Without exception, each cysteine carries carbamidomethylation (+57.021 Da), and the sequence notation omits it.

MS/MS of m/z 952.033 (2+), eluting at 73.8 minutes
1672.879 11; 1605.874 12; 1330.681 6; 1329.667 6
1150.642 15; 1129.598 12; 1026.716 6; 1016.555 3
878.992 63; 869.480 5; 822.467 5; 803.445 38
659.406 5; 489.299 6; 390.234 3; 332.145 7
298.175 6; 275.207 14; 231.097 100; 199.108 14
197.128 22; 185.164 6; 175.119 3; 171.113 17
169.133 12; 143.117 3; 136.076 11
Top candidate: VPTPTGSLTNLYAVVDKK
Est. probability: 0.99
Close rivals: none in contention
Calculated monoisotopic mass: 1902.0462 Da | Backbone bonds with an ion: 8 of 17 | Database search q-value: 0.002
Ions assigned: 136.076 -> imm(Y), 143.117 -> int. AV-CO, 169.133 -> a2, 171.113 -> int. AV, 197.128 -> b2, 199.108 -> int. PT, 275.207 -> y2, 298.175 -> b3, 390.234 -> y3, 489.299 -> y4, 659.406 -> y6, 803.445 -> y15(2+), 822.467 -> y7, 1150.642 -> y10, 1605.874 -> y15

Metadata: The protease here was trypsin. Acquired on Q Exactive.